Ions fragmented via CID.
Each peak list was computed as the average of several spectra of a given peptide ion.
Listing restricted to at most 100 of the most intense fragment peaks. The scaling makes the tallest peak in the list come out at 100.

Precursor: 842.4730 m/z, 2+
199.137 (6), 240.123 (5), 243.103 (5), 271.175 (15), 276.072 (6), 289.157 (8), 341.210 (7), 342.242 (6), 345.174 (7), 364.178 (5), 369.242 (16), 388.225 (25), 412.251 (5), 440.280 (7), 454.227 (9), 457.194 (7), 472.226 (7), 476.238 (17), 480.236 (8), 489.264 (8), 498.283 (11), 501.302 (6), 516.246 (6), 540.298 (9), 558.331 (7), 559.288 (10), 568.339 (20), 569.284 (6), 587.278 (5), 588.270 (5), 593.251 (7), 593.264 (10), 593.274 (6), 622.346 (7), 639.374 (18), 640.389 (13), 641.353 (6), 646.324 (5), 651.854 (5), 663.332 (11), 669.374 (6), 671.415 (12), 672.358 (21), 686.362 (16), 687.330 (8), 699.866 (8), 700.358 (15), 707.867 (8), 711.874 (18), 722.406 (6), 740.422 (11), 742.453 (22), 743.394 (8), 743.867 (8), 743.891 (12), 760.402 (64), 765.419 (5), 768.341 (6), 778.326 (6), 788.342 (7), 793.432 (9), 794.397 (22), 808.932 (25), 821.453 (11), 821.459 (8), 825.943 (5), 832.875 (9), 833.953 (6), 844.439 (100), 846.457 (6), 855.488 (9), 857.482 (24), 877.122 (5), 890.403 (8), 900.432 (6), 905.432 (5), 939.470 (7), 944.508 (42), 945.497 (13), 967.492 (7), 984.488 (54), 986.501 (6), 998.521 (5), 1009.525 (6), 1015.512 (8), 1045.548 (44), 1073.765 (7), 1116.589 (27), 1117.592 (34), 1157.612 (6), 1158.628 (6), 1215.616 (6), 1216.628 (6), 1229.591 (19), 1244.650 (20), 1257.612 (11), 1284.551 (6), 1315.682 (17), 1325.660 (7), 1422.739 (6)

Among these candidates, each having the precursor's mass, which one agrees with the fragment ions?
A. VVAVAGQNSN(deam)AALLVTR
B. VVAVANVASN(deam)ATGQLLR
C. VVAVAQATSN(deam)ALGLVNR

It is C, VVAVAQATSN(deam)ALGLVNR. Ion matches (b and y): 7 for A, 7 for B and 20 for C.

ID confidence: very high
Marked peaks: 199.137 = b(2), 289.157 = y(2), 341.210 = internal-VAVA, 369.242 = b(4), 388.225 = y(3), 440.280 = b(5), 501.302 = y(4), 558.331 = y(5), 568.339 = b(6), 622.346 = b(7)-17, 639.374 = b(7), 671.415 = y(6), 707.867 = y(14)(2+), 722.406 = b(8)-18, 740.422 = b(8), 742.453 = y(7), 743.394 = y(15)(2+), 743.891 = y(15)(2+)+i, 833.953 = precursor-17(2+), 857.482 = y(8), 944.508 = y(9), 945.497 = y(9)+i, 1045.548 = y(10), 1116.589 = y(11), 1117.592 = y(11)+i, 1244.650 = y(12), 1315.682 = y(13)